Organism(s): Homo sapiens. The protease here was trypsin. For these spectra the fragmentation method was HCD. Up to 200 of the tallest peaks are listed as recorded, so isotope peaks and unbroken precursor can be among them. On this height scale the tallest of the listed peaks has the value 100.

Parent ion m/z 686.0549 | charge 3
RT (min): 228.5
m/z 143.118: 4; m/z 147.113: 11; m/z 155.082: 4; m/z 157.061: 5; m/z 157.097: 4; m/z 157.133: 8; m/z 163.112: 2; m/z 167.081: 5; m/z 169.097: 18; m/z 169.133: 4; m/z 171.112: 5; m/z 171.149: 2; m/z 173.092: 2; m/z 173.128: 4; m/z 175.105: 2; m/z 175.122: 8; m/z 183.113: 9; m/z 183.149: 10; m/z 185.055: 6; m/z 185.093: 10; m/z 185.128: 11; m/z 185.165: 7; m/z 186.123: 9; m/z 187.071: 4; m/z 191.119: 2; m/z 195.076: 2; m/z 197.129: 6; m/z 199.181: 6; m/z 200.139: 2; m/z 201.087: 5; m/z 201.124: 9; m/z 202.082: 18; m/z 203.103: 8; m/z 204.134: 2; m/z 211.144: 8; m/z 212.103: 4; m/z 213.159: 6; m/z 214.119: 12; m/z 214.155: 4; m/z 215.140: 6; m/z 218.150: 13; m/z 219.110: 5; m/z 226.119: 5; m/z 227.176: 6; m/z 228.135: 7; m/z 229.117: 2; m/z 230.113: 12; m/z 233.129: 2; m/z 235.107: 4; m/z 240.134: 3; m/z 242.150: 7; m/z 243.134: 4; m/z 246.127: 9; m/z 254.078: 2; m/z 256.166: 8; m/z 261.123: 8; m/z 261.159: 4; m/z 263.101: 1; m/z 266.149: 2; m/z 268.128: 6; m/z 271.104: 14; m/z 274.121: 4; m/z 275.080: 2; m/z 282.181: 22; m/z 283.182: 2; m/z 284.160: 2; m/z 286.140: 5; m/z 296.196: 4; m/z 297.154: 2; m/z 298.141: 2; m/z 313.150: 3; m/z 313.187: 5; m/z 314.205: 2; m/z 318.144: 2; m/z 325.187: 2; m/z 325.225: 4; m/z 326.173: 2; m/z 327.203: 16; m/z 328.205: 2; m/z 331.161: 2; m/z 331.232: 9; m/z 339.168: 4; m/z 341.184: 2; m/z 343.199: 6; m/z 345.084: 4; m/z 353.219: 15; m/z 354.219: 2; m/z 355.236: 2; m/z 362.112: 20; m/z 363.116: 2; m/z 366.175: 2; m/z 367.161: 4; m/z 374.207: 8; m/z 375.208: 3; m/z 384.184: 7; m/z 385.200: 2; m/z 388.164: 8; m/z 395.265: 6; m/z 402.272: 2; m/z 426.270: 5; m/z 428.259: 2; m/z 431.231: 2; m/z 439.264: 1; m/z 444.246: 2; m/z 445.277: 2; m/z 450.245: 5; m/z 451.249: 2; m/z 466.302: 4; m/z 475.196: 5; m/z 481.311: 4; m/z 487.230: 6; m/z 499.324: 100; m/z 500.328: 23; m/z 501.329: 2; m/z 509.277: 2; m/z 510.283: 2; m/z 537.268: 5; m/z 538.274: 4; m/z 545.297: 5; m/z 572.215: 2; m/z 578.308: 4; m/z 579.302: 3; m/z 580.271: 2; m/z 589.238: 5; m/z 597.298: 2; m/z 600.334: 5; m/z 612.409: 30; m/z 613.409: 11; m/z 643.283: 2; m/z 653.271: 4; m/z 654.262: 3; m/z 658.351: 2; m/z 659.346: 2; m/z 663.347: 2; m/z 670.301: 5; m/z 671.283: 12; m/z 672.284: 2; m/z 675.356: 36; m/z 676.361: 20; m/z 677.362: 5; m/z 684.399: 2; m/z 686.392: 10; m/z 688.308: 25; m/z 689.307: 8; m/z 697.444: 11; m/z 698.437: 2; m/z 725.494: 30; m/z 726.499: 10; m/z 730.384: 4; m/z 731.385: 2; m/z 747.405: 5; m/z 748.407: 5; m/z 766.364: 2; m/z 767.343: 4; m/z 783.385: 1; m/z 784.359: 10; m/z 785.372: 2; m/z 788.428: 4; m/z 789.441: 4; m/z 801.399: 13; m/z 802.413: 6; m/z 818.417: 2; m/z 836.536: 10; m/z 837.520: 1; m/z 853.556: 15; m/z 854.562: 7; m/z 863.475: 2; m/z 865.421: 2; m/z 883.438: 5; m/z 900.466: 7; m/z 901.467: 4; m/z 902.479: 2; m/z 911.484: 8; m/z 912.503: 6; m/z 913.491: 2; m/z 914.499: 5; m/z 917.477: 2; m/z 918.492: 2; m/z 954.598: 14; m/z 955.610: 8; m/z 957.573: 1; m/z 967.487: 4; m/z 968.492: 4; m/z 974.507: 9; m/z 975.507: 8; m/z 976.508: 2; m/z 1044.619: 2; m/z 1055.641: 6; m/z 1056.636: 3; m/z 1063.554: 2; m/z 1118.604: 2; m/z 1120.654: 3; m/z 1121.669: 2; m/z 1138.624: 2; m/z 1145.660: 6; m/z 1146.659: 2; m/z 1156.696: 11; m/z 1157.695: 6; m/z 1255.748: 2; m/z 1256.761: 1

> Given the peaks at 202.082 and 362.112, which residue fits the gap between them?
It works out to 160.030, which fits cysteine (C) with carbamidomethylation (residue mass 160.031).

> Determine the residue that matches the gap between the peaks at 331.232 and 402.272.
Spacing 71.040 -> alanine (A), residue mass 71.037.

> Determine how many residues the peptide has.
Peptide length = 19 residues.

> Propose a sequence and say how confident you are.
SNC(cam)INVLVTTTQLIPALAK (0.99)

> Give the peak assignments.
147.113	y1 +K
218.150	y2 +A
331.232	y3 +L
402.272	y4 +A
499.324	y5 +P
612.409	y6 +I
725.494	y7 +L
853.556	y8 +Q
954.598	y9 +T
1055.641	y10 +T
1156.696	y11 +T
1255.748	y12 +V
202.082	b2 +SN
362.112	b3 +C(cam)
475.196	b4 +I
589.238	b5 +N
688.308	b6 +V
801.399	b7 +L
900.466	b8 +V
200.139	y2-H2O
201.124	y2-NH3
314.205	y3-NH3
836.536	y8-NH3
185.055	b2-NH3
345.084	b3-NH3
572.215	b5-NH3
670.301	b6-H2O
671.283	b6-NH3
783.385	b7-H2O
784.359	b7-NH3
883.438	b8-NH3
157.133	AL-CO internal
169.097	PA internal
183.149	IP-CO internal
185.093	TT-H2O internal
185.128	AL internal
185.165	VL-CO internal
186.123	NV-CO internal
199.181	LI-CO internal
203.103	TT internal
211.144	IP internal
212.103	TQ-H2O internal
213.159	VL internal
214.119	NV internal
214.155	QL-CO internal
227.176	LI internal
228.135	IN internal
230.113	TQ internal
242.150	QL internal
246.127	C(cam)I-CO internal
256.166	ALA internal
274.121	C(cam)I internal
275.080	NC(cam) internal
282.181	IPA internal
313.150	TTQ-H2O internal
325.187	TQL-H2O internal
327.203	INV internal
331.161	TTQ internal
343.199	TQL internal
353.219	PALA internal
355.236	QLI internal
388.164	NC(cam)I internal
395.265	LIPA internal
426.270	NVLV internal
444.246	TTQL internal
487.230	C(cam)INV internal
283.182	IPA internal isotope
328.205	INV internal isotope
354.219	PALA internal isotope
363.116	b3 isotope
500.328	y5 isotope
501.329	y5 2nd isotope
613.409	y6 isotope
672.284	b6-NH3 isotope
689.307	b6 isotope
726.499	y7 isotope
854.562	y8 isotope
901.467	b8 isotope
955.610	y9 isotope
1056.636	y10 isotope
1157.695	y11 isotope
1256.761	y12 isotope

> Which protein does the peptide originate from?
Protein phosphatase EYA4 (EYA4, O95677), residues 540 to 558.

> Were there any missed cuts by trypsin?
No.

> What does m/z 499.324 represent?
Ion y5 is the peak at m/z 499.324: the last 5 residues (PALAK), charge 1+.

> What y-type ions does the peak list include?
y1, y2, y3, y4, y5, y6, y7, y8, y9, y10, y11 and y12.